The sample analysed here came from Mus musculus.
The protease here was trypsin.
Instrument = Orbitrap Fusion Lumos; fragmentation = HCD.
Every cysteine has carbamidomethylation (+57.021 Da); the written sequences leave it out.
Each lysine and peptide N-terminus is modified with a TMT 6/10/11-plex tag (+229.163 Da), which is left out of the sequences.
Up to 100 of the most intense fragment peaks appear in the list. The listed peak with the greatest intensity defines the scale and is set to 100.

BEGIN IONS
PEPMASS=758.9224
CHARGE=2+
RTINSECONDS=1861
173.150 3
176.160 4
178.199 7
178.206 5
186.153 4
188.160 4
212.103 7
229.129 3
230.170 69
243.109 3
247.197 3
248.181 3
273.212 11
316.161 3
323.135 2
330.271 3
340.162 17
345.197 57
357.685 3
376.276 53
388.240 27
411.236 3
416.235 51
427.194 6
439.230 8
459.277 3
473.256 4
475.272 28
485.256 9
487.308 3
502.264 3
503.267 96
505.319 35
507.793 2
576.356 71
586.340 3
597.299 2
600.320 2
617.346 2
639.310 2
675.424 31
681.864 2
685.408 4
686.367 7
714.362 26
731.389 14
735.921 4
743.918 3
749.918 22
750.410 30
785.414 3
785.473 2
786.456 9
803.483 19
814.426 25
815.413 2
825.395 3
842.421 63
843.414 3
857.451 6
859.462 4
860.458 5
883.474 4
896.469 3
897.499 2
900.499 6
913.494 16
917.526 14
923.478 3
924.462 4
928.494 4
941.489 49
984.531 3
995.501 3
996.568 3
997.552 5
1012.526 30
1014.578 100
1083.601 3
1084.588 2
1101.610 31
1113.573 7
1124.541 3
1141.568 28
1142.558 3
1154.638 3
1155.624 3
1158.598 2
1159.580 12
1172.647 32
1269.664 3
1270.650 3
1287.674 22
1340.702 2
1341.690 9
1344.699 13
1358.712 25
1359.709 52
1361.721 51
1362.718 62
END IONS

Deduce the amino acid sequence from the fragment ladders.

Taking the precursor at m/z 758.9224 with its charge of 2+, we get a neutral mass of 1515.830 Da.

Take water plus a proton (19.018) as the start and read the y series from the C-terminus:
y1 376.276: +357.258 = K(+229.16)
y2 505.319: +129.043 = E
y3 576.356: +71.037 = A
y4 675.424: +99.068 = V
y5 803.483: +128.059 = Q
y6 917.526: +114.043 = N
y7 1014.578: +97.052 = P
y8 1101.610: +87.032 = S
y9 1172.647: +71.037 = A
Delta mass, final y ion to intact peptide (MH+): 344.19 = D with the terminal +229.16

For the b series, read from the N-terminus and start from a proton (1.007):
b1 345.197: +344.190 = D with the terminal +229.16
b2 416.235: +71.038 = A
b3 503.267: +87.032 = S
b4 600.320: +97.053 = P
b5 714.362: +114.042 = N
b6 842.421: +128.059 = Q
b7 941.489: +99.068 = V
b8 1012.526: +71.037 = A
b9 1141.568: +129.042 = E
Whole peptide (MH+, less water) minus the last b ion: 357.26 = K(+229.16)

The assignment is DASPNQVAEK, and calculation gives its mass as 1515.830 Da.

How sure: 0.99
Fragment annotation: y1+ 376.276, y2+ 505.319, y3+ 576.356, y4+ 675.424, y5+ 803.483, y6+ 917.526, y7+ 1014.578, y7++ 507.793, y8+ 1101.610, y9+ 1172.647, b1+ 345.197, b2+ 416.235, b3+ 503.267, b4+ 600.320, b5+ 714.362, b6+ 842.421, b7+ 941.489, b8+ 1012.526, b9+ 1141.568, y2-H2O+ 487.308, y5-H2O+ 785.473, y5-NH3+ 786.456, y6-NH3+ 900.499, y7-H2O+ 996.568, y7-NH3+ 997.552, y8-H2O+ 1083.601, y8-NH3+ 1084.588, y9-H2O+ 1154.638, y9-NH3+ 1155.624, b3-H2O+ 485.256, b6-NH3+ 825.395, b7-H2O+ 923.478, b7-NH3+ 924.462, b8-NH3+ 995.501, b9-NH3+ 1124.541, a2+ 388.240, a3+ 475.272, a5+ 686.367, a6+ 814.426, a7+ 913.494, a8+ 984.531, a9+ 1113.573, parent-H2O++ 749.918, parent-NH3++ 750.410, int. PN 212.103, int. NQ 243.109, int. PNQ 340.162, int. SPNQ 427.194, int. PNQV 439.230, int. PNQVAE 639.310, cleaved tag 230.170